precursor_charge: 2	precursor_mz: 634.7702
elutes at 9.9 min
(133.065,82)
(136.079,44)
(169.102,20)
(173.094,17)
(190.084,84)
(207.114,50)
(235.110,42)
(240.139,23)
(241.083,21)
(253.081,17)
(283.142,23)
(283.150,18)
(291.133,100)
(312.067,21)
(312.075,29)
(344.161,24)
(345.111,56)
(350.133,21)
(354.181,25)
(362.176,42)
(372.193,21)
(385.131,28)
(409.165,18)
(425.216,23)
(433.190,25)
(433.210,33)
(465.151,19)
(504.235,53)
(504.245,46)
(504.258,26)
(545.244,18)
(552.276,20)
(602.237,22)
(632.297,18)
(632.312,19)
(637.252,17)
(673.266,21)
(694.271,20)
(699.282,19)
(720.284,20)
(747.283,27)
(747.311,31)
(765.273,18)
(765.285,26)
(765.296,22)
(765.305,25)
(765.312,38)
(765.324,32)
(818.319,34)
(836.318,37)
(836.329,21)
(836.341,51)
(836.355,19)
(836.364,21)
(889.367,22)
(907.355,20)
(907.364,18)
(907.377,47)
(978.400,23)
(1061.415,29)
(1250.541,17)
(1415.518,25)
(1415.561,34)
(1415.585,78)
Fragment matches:
133.065 y1 +N
190.084 y2 +G
291.133 y3 +T
362.176 y4 +A
433.210 y5 +A
504.245 y6 +A
632.297 y8 +GA
235.110 b2 +YA
350.133 b3 +D
465.151 b4 +D
637.252 b6 +TA
694.271 b7 +G
765.305 b8 +A
836.341 b9 +A
907.377 b10 +A
978.400 b11 +A
344.161 y4-H2O
747.283 b8-H2O
818.319 b9-H2O
889.367 b10-H2O
1061.415 b12-H2O
136.079 a1
207.114 a2
173.094 int TA
Candidate sequences: {"YADDTAGAAAATGN": "99%"}
Chemical formula: C51H77N15O23
Calculated mass: 1267.5317 Da
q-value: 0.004
Protein: N(4)-(beta-N-acetylglucosaminyl)-L-asparaginase (AGA, P20933)
Position in protein: 246-259

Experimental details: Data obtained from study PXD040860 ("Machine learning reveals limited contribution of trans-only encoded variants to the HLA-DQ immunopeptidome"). Sample: Homo sapiens. Recorded for this sample: run type: fraction series; strain: IHW09090; material: HLA-homozygous B lymphoblastoid cells; medium: RPMI with 15% fetal bovine serum and sodium pyruvate; extract: HLA-DQ-bound peptides (SPVL3 antibody affinity eluate); fraction: RP-HPLC fraction 14. A protease was not used on the sample before the peptides were measured. MS/MS acquired on TripleTOF 5600.